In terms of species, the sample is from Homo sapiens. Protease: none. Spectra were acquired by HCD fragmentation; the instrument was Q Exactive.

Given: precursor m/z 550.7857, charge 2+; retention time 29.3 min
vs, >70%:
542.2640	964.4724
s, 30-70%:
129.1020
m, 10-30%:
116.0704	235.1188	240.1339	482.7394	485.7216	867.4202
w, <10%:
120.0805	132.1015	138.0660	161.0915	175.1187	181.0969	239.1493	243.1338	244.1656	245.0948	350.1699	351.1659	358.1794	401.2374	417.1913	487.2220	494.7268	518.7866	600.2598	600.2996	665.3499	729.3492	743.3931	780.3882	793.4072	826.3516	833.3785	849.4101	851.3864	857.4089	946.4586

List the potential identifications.
M(ox)PIEIEQKP
Reliability: secure
Next best: none in contention

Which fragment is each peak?
y(1) (116.0704); b(2)-64 (181.0969); y(2) (244.1656); b(2) (245.0948); b(3) (358.1794); b(4) (487.2220); parent-64^2 (518.7866); b(6)-64 (665.3499); b(6) (729.3492); y(6) (743.3931); b(7)-64 (793.4072); b(7) (857.4089)